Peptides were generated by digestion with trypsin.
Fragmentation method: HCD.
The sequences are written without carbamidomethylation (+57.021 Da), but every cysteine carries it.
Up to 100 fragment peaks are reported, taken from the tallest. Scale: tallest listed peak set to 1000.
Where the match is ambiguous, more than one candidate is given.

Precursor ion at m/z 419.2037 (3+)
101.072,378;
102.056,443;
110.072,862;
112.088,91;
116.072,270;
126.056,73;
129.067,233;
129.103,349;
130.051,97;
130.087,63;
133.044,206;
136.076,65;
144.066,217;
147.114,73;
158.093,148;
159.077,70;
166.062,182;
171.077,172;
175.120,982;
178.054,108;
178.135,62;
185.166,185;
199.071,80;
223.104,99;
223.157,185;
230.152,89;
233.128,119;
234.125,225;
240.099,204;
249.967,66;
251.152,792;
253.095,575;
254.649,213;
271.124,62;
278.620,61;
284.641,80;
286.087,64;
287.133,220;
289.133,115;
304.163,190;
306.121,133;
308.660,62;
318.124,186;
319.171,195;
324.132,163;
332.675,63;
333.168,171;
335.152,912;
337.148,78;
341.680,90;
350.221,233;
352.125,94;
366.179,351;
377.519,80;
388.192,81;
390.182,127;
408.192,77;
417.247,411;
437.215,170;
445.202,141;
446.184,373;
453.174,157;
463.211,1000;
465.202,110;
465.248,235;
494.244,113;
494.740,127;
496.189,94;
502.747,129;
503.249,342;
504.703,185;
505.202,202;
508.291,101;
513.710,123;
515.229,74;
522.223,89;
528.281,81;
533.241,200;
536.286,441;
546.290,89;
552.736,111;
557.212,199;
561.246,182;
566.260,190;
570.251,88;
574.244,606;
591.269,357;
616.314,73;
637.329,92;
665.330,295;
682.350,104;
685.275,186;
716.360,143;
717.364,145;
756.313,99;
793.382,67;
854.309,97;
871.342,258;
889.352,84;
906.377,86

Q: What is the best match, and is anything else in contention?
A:
1) VLHDAQ[Deamidated]QQCR 99%

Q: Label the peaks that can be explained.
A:
463.21 y3
175.12 y1
335.15 y2
110.07 imm. H
574.24 y4-NH3
536.29 b5
101.07 imm. Q
446.18 y3-NH3
591.27 y4
366.18 int. LHD
665.33 b6
465.25 b4
350.22 b3
133.04 imm. C(cam)
318.12 y2-NH3
185.17 a2
333.17 b6++
437.22 int. LHDA
324.13 int. HDA
453.17 int. HDAQ[Deamidated]
158.09 y1-NH3
445.20 y3-H2O
513.71 y8-NH3++
233.13 b4++
508.29 a5
112.09 imm. R-NH3
522.22 y8++
570.25 y9-NH3++
906.38 y7
889.35 y7-NH3
388.19 b7-H2O++
793.38 b7

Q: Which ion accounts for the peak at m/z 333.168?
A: m/z 333.168 is assigned as b6++, that is, the first 6 residues (VLHDAQ), charge 2+.